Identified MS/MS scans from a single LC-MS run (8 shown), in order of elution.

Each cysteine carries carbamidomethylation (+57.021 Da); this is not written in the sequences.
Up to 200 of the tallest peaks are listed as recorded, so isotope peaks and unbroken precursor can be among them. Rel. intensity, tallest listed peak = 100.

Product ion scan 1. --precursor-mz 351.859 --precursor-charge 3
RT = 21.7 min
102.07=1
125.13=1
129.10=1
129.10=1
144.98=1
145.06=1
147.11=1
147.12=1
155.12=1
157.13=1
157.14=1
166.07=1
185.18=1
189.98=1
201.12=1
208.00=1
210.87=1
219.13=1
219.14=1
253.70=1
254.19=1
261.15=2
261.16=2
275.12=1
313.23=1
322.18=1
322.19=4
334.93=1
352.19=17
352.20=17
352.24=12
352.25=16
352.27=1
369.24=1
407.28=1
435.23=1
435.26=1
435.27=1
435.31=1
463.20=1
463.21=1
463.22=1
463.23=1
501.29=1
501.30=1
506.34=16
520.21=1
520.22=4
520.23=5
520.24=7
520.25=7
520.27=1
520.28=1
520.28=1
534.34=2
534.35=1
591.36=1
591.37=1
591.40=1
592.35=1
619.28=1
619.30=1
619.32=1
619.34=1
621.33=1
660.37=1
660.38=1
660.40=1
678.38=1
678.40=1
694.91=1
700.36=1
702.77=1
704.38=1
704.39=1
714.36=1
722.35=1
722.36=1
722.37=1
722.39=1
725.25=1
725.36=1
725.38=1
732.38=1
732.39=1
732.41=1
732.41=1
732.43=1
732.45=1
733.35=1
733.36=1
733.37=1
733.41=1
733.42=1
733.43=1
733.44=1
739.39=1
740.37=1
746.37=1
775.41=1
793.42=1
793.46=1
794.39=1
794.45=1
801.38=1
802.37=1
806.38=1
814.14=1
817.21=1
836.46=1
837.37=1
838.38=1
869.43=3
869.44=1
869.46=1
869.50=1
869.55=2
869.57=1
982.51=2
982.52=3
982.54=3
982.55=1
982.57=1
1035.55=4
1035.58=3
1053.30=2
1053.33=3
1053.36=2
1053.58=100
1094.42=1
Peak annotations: 147.11 y1 +K, 261.15 y2 +N, 463.21 y4 +SD, 520.24 y5 +G, 619.30 y6 +V, 732.39 y7 +I, 869.43 y8 +H, 435.23 y8^2, 982.54 y9 +L, 322.19 b3 +ALH, 435.27 b4 +I, 534.34 b5 +V, 591.36 b6 +G, 678.40 b7 +S, 793.42 b8 +D, 129.10 y1-H2O, 660.38 b7-H2O, 775.41 b8-H2O, 157.13 a2, 506.34 a5
Rank 1: ALHIVGSDNK
Confidence in the match: 90%

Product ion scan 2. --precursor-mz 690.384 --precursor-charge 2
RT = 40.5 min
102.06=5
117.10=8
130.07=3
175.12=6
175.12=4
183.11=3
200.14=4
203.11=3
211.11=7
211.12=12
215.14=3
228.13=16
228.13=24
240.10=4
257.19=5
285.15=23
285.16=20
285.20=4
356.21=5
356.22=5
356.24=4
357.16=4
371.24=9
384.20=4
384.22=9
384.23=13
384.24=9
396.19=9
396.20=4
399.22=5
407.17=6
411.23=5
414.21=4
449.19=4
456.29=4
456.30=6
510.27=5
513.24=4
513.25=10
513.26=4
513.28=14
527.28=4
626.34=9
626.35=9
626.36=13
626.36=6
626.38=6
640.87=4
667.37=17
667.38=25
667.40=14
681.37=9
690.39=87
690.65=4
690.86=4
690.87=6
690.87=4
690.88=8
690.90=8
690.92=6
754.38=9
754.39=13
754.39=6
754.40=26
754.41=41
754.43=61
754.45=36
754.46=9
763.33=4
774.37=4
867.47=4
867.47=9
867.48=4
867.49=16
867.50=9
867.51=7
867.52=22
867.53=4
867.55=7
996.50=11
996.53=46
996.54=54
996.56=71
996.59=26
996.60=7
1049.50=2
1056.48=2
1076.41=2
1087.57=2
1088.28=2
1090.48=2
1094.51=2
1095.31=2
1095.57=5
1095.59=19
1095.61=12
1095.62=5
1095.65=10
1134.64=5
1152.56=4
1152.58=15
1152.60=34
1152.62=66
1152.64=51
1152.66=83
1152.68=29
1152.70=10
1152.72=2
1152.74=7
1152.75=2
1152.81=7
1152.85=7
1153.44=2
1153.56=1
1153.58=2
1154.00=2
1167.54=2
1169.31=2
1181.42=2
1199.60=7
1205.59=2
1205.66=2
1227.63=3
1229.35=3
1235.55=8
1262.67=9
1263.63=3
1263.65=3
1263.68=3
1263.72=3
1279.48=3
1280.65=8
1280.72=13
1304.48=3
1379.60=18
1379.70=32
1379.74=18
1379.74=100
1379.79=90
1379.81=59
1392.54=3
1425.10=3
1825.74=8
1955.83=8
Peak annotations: 175.12 y1 +R, 456.29 y4 +PIA, 667.40 y6 +PN, 754.43 y7 +S, 867.50 y8 +I, 996.54 y9 +E, 1095.61 y10 +V, 1152.64 y11 +G, 1280.72 y12 +Q, 228.13 b2 +VQ, 285.16 b3 +G, 384.23 b4 +V, 513.26 b5 +E, 626.35 b6 +I, 1134.64 b11, 1205.66 b12 +A, 1262.67 y12-H2O, 1263.65 y12-NH3, 211.11 b2-NH3, 200.14 a2, 681.37 parent-H2O^2, 690.39 parent^2, 1263.68 y12-H2O+i
Rank 1: VQGVEISPNPIAR
Confidence in the match: 99%

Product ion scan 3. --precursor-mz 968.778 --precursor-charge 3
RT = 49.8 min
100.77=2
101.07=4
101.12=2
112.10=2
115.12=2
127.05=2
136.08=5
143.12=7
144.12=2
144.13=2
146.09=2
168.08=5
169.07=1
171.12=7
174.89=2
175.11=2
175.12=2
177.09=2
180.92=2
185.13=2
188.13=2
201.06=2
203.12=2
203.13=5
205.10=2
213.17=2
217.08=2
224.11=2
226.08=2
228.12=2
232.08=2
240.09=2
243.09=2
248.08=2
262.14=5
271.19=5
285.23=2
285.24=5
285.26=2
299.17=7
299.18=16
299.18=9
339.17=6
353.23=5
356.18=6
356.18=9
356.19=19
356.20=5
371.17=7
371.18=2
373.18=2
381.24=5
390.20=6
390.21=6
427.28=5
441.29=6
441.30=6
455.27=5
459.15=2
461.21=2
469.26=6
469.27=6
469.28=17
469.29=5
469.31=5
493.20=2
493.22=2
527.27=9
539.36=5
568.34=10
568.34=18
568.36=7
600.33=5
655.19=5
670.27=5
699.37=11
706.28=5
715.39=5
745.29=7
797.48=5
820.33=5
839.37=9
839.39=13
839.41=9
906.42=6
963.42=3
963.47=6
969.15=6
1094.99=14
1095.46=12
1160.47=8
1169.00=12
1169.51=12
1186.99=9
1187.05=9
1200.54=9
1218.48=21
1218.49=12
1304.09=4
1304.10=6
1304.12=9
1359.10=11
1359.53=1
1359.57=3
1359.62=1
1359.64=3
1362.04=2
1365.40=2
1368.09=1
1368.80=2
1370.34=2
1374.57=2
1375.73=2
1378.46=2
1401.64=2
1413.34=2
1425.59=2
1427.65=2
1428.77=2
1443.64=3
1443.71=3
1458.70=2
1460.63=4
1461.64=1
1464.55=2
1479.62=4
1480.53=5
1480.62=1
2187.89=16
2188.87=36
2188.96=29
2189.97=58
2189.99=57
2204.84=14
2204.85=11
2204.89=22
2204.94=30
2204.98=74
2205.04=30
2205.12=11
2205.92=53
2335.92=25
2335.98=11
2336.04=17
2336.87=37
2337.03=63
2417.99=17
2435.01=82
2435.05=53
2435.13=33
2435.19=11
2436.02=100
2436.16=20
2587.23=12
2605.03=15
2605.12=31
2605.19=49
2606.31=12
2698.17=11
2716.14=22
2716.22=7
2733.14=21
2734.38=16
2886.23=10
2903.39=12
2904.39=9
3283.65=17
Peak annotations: 175.12 y1 +R, 390.21 y3 +QS, 527.27 y4 +H, 1427.65 y11, 2189.97 y18, 1095.46 y18^2, 2337.03 y19 +M[+15.9949], 1169.00 y19^2, 171.12 b2 +GI, 299.17 b3 +Q, 356.19 b4 +G, 469.28 b5 +I, 568.34 b6 +V, 715.39 b7 +M[+15.9949], 373.18 y3-NH3, 1160.47 y19-NH3^2, 2417.99 y20-H2O, 2716.22 y23-H2O, 1359.10 y23-NH3^2, 339.17 b4-NH3, 143.12 a2, 441.29 a5, 1169.51 y19^2+i
Rank 1: GIQGIVM[+15.9949]PGCAETFQDSQQWQHQSR
Confidence in the match: 85%
Close rivals: anything else (15%)

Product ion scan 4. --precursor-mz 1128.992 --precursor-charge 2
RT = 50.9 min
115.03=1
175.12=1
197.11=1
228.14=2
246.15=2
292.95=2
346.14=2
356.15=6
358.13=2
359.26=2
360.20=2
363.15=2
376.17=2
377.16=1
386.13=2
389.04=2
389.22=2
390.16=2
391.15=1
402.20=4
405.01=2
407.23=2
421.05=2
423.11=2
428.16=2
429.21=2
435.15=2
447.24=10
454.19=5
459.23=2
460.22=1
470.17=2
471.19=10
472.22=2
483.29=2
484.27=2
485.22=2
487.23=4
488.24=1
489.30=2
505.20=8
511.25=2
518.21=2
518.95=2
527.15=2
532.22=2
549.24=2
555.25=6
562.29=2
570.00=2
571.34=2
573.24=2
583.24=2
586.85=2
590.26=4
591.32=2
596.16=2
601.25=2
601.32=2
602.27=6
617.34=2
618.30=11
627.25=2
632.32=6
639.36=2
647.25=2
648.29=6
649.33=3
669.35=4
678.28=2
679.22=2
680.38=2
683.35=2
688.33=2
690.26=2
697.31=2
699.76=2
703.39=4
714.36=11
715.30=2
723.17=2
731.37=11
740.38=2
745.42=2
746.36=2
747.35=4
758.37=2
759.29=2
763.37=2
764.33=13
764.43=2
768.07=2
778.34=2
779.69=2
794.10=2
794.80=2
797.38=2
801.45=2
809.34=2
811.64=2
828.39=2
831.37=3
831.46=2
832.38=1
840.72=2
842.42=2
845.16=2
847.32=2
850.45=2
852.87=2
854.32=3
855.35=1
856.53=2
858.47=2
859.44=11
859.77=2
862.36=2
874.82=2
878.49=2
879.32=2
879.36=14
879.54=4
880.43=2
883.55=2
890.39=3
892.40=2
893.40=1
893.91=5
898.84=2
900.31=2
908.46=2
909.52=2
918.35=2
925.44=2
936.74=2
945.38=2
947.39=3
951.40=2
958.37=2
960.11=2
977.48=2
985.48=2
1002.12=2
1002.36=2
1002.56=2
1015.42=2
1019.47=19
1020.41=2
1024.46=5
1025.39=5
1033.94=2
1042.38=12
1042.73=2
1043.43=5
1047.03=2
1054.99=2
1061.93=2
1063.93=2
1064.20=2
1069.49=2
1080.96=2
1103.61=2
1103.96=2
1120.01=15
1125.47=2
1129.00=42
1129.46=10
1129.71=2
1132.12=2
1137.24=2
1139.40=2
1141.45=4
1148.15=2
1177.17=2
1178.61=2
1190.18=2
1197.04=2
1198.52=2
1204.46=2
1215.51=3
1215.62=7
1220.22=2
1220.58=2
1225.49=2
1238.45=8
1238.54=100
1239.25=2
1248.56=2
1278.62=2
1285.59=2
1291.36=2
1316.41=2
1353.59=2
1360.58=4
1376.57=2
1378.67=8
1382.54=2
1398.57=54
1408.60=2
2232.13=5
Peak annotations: 447.24 y4, 764.33 y7 +SDD, 879.36 y8 +D, 1238.54 y11 +PVY, 1398.57 y12 +C, 893.91 y15^2 +FLQ, 951.40 y16^2 +D, 1015.42 y17^2 +Q, 618.30 b5, 731.37 b6 +L, 859.44 b7 +Q, 1019.47 b8 +C, 1378.67 b11 +PVY, 1025.39 y9-NH3, 1063.93 y18-NH3^2, 454.19 b4-NH3, 714.36 b6-NH3, 842.42 b7-NH3, 703.39 a6, 1120.01 parent-H2O^2, 360.20 int PVY, 389.22 int FLQ
Rank 1: LNQDFLQCPVYDSDDSNAR
Confidence in the match: 90%

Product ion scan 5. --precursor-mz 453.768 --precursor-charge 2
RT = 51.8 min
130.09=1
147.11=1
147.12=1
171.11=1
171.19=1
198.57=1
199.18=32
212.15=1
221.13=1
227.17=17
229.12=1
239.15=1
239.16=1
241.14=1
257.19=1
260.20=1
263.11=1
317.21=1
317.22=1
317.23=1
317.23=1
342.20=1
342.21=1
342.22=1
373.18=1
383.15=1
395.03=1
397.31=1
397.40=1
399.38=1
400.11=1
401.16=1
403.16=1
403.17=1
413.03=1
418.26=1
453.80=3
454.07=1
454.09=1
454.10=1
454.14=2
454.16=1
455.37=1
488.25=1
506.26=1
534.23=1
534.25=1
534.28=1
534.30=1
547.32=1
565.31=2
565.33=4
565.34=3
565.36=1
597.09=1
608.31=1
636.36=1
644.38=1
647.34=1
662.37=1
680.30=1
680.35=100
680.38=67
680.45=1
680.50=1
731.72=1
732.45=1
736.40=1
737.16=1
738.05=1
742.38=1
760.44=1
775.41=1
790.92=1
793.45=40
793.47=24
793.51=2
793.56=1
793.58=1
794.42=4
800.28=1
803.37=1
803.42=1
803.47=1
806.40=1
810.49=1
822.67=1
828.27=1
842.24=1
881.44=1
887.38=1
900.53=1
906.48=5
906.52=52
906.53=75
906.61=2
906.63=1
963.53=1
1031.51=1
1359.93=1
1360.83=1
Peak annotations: 147.11 y1 +K, 260.20 y2 +L, 317.22 y3 +G, 418.26 y4 +T, 565.33 y5 +F, 680.35 y6 +D, 793.45 y7 +L, 227.17 b2 +IL, 342.20 b3 +D, 647.34 b6 +FTG, 760.44 b7 +L, 547.32 y5-H2O, 199.18 a2, 906.53 parent, 171.11 int GL, 229.12 int LD
Rank 1: ILDFTGLK
Confidence in the match: 90%

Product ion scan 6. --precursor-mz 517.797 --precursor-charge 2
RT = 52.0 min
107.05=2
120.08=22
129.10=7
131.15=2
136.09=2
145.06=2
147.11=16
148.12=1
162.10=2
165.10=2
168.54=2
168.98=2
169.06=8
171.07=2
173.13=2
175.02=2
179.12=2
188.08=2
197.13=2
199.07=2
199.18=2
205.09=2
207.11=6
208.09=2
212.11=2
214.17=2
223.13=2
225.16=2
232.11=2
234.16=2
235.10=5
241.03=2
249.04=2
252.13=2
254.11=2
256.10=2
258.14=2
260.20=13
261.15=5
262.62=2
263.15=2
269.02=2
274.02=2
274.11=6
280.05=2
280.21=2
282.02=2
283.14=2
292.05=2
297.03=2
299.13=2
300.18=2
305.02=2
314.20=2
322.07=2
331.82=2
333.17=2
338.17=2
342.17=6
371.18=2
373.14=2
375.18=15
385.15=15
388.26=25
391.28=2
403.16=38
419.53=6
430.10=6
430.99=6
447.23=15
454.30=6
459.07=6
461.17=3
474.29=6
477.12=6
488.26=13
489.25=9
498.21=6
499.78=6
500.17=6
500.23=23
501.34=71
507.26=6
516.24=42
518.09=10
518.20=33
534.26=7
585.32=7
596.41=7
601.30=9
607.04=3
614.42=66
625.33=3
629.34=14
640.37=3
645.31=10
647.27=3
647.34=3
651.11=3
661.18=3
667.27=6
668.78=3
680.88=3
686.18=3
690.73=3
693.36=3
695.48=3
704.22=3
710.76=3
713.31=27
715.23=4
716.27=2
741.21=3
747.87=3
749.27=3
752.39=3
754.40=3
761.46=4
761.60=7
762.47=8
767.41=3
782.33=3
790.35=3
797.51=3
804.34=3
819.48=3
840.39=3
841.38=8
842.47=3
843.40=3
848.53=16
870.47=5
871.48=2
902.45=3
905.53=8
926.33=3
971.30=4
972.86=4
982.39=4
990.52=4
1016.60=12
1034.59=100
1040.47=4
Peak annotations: 147.11 y1 +K, 260.20 y2 +I, 388.26 y3 +Q, 501.34 y4 +I, 614.42 y5 +L, 848.53 y7 +SF, 534.26 b5, 647.34 b6 +I, 169.06 b2-H2O, 403.16 b4-H2O, 870.47 b8-H2O, 1034.59 parent, 120.08 imm. F, 148.12 y1+i
Rank 1: EGSFLIQIK
Confidence in the match: 99%

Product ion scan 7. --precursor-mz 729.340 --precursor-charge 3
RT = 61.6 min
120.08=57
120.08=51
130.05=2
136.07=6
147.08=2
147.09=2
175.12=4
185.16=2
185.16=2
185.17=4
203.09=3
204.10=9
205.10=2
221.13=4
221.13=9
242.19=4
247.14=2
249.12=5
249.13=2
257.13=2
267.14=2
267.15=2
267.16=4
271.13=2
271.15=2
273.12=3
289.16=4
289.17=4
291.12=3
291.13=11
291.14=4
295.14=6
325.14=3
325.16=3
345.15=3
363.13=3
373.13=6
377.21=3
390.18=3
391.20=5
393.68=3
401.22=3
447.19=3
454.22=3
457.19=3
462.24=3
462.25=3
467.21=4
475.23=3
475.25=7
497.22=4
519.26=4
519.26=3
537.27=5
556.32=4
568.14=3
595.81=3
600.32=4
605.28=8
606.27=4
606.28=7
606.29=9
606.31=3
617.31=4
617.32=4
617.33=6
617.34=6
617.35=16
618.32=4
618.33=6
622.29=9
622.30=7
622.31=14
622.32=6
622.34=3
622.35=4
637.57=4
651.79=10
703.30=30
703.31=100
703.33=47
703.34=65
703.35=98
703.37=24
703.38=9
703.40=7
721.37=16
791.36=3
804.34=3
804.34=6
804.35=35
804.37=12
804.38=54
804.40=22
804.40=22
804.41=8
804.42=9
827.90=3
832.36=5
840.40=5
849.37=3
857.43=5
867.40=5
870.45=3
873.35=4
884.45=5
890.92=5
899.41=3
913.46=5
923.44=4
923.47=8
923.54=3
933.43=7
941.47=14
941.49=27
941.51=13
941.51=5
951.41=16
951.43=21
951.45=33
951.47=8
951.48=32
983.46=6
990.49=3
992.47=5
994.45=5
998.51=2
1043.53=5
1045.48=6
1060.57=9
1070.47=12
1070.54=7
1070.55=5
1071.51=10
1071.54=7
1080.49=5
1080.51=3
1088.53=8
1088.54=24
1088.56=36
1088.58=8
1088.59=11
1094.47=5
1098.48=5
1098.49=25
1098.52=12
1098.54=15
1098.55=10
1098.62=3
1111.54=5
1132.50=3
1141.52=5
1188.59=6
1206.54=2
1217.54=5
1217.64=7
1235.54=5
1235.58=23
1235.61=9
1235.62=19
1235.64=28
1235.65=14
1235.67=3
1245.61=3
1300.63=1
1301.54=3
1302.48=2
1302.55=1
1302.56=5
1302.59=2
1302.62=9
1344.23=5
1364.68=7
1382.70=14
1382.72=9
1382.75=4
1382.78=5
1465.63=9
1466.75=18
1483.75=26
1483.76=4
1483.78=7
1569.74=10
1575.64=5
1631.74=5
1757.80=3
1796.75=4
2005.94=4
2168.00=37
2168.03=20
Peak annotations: 175.12 y1 +R, 289.16 y3 +GG, 475.23 y4 +W, 622.31 y5 +F, 721.37 y6 +V, 884.45 y7 +Y, 827.90 y14^2, 992.47 y17^2 +EVT, 832.36 b7, 1302.56 b12, 651.79 b12^2, 1465.63 b13 +Y, 605.28 y5-NH3, 867.40 y7-NH3, 983.46 y17-H2O^2, 804.37 a7, 120.08 imm. F, 136.07 imm. Y, 606.27 y5-NH3+i
Rank 1: AMEVTHYLGGENYVFWGGR
Confidence in the match: 90%

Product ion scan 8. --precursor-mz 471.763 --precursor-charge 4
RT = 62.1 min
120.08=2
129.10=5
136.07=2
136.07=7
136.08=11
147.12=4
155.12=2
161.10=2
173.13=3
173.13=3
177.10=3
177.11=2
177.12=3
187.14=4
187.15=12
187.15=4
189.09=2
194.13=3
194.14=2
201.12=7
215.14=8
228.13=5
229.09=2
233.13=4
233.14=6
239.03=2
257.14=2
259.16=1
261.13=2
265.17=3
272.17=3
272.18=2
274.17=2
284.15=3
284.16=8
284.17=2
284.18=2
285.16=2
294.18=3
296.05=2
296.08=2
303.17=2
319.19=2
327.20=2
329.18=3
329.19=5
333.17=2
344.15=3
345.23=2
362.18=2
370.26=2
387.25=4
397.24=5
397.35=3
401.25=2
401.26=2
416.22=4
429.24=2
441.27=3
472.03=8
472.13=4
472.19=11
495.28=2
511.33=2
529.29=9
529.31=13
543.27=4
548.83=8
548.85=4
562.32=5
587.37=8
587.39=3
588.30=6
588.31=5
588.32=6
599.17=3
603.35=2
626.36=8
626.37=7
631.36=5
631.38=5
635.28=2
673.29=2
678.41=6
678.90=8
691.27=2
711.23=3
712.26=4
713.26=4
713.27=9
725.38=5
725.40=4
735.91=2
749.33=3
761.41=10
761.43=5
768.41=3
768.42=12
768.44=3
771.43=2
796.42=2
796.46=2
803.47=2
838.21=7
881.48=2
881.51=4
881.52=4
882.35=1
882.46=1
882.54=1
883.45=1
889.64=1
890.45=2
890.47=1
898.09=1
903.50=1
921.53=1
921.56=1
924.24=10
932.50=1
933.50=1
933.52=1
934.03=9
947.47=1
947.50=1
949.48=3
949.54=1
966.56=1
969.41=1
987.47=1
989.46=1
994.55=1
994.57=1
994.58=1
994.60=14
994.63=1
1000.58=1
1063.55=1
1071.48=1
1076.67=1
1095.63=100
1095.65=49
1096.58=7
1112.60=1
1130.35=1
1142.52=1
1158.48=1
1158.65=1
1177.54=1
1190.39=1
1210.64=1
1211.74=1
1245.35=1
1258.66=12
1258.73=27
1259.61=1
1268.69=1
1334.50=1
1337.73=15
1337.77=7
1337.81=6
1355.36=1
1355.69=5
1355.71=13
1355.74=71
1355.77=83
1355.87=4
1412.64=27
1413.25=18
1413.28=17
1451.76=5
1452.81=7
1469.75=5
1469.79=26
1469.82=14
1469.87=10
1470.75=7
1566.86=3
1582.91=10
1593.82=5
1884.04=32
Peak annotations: 294.18 y2 +FK, 631.36 y5 +HSI, 768.42 y6 +H, 881.51 y7 +L, 994.60 y8 +I, 1095.63 y9 +T, 1355.74 y11 +PY, 1469.79 y12 +N, 201.12 b2 +LS, 529.29 b5 +TIN, 626.36 b6 +P, 890.47 b8 +YT, 129.10 y1-H2O, 1337.73 y11-H2O, 1451.76 y12-H2O, 284.16 b3-H2O, 397.24 b4-H2O, 173.13 a2, 1884.04 parent, 329.18 int TIN, 725.40 int PYTILH, 120.08 imm. F, 136.07 imm. Y, 285.16 b3-H2O+i
Rank 1: LSTINPYTILHHSIFK
Confidence in the match: 99%

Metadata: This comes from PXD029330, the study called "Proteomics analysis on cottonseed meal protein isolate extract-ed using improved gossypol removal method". The sample derives from Gossypium hirsutum. The sample: material: cottonseed meal protein isolate; treatment: gossypol removal (phosphoric acid in ethanol). The proteins had been digested by trypsin. Recorded on TripleTOF 6600.